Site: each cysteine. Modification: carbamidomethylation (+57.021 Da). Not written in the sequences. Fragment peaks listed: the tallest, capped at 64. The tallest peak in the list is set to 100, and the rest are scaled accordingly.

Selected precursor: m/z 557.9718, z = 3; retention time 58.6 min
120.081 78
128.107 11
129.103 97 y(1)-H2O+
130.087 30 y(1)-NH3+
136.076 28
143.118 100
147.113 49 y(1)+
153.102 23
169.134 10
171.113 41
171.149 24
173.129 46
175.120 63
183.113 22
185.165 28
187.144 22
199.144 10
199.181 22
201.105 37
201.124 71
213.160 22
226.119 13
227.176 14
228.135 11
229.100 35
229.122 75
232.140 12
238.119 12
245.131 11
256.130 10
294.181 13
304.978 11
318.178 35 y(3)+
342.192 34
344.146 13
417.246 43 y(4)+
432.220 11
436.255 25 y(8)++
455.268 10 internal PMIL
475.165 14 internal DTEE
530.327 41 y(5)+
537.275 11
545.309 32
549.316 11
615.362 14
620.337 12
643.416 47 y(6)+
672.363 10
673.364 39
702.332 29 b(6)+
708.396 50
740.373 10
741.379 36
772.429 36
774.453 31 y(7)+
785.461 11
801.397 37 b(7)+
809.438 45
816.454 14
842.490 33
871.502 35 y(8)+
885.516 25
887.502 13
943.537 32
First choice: VKDTEEVPMILVGNK
Est. probability: 99%
Formula: C73H126N18O24S; Calculated monoisotopic mass: 1670.8913 Da; Precursor mass error: +1.4 ppm; Explained intensity: 28%; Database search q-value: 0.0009; Source protein: small monomeric GTPase (DPMN_121582, A0A9D4GQZ5); Protein positions: 103-117; Organism: Dreissena polymorpha; Measured neutral mass: 1670.894 Da; Residues the ladder does not order: V1-E6, G13-N14

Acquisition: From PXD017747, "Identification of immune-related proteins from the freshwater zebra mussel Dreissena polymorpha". Origin (species): Dreissena polymorpha. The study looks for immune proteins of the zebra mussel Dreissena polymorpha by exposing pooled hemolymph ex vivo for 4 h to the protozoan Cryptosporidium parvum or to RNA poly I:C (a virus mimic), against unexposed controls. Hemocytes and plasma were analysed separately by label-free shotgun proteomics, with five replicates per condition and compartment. Protease for the digest: trypsin. Data acquired on Q Exactive HF.